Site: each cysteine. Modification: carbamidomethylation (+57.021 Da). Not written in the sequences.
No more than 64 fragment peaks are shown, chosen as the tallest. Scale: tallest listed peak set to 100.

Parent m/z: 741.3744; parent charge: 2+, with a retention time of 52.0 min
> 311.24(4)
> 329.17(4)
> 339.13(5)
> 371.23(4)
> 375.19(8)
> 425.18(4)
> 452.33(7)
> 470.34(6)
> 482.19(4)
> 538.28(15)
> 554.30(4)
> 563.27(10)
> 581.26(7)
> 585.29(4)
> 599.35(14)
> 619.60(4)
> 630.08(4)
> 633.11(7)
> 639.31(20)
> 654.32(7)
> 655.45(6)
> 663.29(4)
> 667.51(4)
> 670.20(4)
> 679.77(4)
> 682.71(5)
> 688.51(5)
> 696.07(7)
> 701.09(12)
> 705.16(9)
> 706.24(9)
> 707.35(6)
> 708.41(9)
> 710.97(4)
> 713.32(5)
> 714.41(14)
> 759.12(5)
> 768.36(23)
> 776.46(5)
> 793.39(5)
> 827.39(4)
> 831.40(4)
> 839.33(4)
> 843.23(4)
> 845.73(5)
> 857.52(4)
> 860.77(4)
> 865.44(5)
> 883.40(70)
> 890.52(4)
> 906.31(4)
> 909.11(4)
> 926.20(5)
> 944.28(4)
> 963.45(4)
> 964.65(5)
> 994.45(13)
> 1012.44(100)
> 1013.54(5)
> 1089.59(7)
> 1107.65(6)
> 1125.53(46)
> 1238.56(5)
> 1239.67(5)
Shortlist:
1. VGSLLEDETYTVR (99%)
Formula: C64H104N16O24
Calculated monoisotopic mass: 1480.7409 Da
Error: -4.5 ppm
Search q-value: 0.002
Measured neutral mass: 1480.734 Da
Cleavage: one end was not made by the enzyme
Peak annotations: y3 at 375.19, y4 at 538.28, y5 at 639.31, y6 at 768.36, y7 at 883.40, y8 at 1012.44, y9 at 1125.53, y9++ at 563.27, y10 at 1238.56, y11++ at 663.29, b5 at 470.34, b6 at 599.35, b7 at 714.41, y7-H2O at 865.44, y8-H2O at 994.45, b4-H2O at 339.13, b5-H2O at 452.33, b6-H2O at 581.26, b10-H2O at 1089.59, a4 at 329.17, y8 13C at 1013.54, y10 13C at 1239.67

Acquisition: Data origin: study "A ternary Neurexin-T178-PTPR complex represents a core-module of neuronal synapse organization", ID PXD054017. The study's record names Mus musculus and Rattus norvegicus. Sample details: material: brain membrane fraction; treatment: affinity purification with anti-PTPRS; method: Orbitrap Elite, CID top10. Proteolysis: trypsin. Fragmentation mode: CID. MS2 resolution: low (0.5 m/z tolerance).